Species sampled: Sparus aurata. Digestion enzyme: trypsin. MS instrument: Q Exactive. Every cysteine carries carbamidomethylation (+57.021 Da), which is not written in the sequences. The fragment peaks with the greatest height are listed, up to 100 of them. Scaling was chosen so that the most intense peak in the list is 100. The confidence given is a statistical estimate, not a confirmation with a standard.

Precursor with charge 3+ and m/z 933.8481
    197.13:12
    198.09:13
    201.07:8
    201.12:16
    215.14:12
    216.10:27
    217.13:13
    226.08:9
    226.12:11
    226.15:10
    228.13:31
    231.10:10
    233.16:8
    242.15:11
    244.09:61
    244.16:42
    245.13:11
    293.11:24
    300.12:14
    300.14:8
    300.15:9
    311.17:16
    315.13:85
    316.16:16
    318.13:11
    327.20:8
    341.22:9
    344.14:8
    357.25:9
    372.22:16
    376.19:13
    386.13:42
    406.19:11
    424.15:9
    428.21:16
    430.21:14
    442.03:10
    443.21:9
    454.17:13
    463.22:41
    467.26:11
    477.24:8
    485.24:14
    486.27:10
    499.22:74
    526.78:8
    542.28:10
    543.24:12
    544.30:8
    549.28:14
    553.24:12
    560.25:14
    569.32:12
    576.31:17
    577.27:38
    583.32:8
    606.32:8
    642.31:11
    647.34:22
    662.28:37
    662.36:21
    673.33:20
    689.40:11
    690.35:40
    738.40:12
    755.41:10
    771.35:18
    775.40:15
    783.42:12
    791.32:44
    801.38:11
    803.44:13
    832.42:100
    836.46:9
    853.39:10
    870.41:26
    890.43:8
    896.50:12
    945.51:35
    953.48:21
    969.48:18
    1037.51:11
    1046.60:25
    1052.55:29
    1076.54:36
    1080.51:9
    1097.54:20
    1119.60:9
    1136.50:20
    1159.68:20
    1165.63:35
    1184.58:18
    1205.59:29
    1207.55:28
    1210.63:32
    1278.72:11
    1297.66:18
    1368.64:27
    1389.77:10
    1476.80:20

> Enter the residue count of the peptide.
Number of residues: 25.

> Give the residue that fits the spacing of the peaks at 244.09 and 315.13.
Between the peaks lies a gap of 71.04, matching alanine (A), for which the residue mass is 71.04.

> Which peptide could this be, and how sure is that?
{"NEAIDVEVVQLISTEILPFANFIPK": "99%"}

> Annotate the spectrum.
216.10	a2
226.08	b2-H2O
226.15	y2-H2O
244.09	b2
244.16	y2
300.12	int(STE-H2O)
300.15	int(AID)
315.13	b3
316.16	int(PFA)
318.13	int(STE)
327.20	int(VVQ)
341.22	int(VQL)
344.14	int(DVE)
357.25	y3
428.21	b4
430.21	int(PFAN)
443.21	int(DVEV)
467.26	y8++
543.24	b5
577.27	int(PFANF)
642.31	b6
689.40	y6
690.35	int(PFANFI)
771.35	b7
836.46	y7
853.39	b8-NH3
870.41	b8
969.48	b9
1046.60	y9
1080.51	b10-NH3
1097.54	b10
1159.68	y10
1210.63	b11
1278.72	y23++
1389.77	y12
1476.80	y13

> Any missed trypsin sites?
It has none.

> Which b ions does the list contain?
b2, b3, b4, b5, b6, b7, b8, b9, b10 and b11.

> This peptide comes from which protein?
Protein MON2 homolog (MON2, A0A671Z071), residues 1529 to 1553.